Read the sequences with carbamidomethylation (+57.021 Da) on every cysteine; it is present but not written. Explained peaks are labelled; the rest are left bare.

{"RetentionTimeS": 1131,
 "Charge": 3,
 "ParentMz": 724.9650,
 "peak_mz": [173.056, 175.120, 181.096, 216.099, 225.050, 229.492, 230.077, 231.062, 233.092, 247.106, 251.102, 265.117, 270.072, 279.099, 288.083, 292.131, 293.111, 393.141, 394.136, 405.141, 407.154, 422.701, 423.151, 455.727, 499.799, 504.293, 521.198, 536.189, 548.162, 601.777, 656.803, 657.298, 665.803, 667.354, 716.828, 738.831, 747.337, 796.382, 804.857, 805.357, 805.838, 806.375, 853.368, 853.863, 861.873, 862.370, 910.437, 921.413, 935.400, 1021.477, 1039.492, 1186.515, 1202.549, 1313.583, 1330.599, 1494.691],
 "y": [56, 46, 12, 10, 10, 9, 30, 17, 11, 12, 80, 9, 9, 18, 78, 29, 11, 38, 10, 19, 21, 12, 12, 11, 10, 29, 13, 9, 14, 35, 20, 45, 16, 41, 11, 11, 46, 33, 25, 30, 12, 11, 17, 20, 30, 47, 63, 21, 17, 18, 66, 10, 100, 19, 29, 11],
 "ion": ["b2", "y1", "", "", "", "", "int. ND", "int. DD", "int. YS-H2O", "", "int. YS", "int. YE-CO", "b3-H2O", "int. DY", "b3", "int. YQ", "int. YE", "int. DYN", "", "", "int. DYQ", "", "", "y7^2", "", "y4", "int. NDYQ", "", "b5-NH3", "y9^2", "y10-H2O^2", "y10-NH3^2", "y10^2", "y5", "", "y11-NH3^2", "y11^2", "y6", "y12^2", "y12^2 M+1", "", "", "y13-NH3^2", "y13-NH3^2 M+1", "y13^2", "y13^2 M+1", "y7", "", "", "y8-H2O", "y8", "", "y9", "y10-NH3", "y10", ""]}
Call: GDDYNDYQYENEYSNKR
Confidence: near certain
PTMs: none | Calculated mass: 2171.8668 Da | Precursor error: +2.9 ppm | Explained intensity: 85% | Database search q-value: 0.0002 | Neutral mass: 2171.873 Da | Order not fixed by the main ion series: G1-D2, S14-K16

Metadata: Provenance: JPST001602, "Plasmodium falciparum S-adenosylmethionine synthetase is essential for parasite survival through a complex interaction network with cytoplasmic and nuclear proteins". Protein cleavage by trypsin. The peptide ions were fragmented by HCD.